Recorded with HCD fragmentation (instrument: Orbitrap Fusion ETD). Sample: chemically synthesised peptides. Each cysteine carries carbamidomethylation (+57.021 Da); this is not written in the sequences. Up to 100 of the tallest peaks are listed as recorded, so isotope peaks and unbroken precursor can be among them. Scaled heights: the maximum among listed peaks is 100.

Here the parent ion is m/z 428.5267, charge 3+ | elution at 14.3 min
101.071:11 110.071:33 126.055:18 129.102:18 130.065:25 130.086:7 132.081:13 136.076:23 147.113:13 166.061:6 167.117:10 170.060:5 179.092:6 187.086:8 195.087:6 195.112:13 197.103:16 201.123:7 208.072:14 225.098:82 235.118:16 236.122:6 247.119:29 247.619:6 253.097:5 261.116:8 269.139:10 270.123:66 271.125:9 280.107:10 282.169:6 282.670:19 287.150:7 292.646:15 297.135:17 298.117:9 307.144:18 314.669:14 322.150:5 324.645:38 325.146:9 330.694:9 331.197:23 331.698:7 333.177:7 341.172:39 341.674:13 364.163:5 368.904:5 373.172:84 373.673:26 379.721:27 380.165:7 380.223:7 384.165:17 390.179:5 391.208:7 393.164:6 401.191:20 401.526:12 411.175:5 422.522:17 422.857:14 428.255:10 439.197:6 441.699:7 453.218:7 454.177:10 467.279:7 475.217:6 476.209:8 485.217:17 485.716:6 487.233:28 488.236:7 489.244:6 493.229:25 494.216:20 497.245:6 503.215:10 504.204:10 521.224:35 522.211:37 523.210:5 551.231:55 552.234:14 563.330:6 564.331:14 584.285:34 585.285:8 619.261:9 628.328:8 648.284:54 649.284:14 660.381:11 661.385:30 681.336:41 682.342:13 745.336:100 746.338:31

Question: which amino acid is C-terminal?
That is lysine (K).

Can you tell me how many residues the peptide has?
It contains 10 residues.

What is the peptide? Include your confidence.
QWSHPPPM(+15.99)CK - 0.99

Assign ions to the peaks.
| m/z | ion |
|---|---|
| 147.113 | y1 |
| 307.144 | y2 |
| 454.177 | y3 |
| 551.231 | y4 |
| 648.284 | y5 |
| 324.645 | y5^2 |
| 745.336 | y6 |
| 373.172 | y6^2 |
| 441.699 | y7^2 |
| 485.217 | y8^2 |
| 270.123 | b4^2 |
| 129.102 | y1-H2O |
| 130.086 | y1-NH3 |
| 390.179 | y3-CH4SO |
| 487.233 | y4-CH4SO |
| 584.285 | y5-CH4SO |
| 292.646 | y5-CH4SO^2 |
| 681.336 | y6-CH4SO |
| 341.172 | y6-CH4SO^2 |
| 453.218 | y8-CH4SO^2 |
| 476.209 | y8-H2O^2 |
| 297.135 | b2-H2O |
| 298.117 | b2-NH3 |
| 384.165 | b3-H2O |
| 521.224 | b4-H2O |
| 522.211 | b4-NH3 |
| 261.116 | b4-H2O^2 |
| 619.261 | b5-NH3 |
| 101.071 | a1 |
| 287.150 | a2 |
| 422.522 | precursor-H2O^3 |
| 167.117 | internal PP-CO |
| 195.112 | internal PP |
| 197.103 | internal SH-CO |
| 225.098 | internal SH |
| 235.118 | internal HP |
| 322.150 | internal SHP |
| 393.164 | internal WSH-H2O |
| 411.175 | internal WSH |
| 439.197 | internal PPPM(+15.99) |
| 110.071 | H immonium |
| 236.122 | internal HP iso1 |
| 325.146 | y5^2 iso1 |
| 341.674 | y6-CH4SO^2 iso1 |
| 373.673 | y6^2 iso1 |
| 422.857 | precursor-H2O^3 iso1 |
| 485.716 | y8^2 iso1 |
| 488.236 | y4-CH4SO iso1 |
| 523.210 | b4-NH3 iso1 |
| 552.234 | y4 iso1 |
| 585.285 | y5-CH4SO iso1 |
| 649.284 | y5 iso1 |
| 682.342 | y6-CH4SO iso1 |
| 746.338 | y6 iso1 |

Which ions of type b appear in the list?
b4.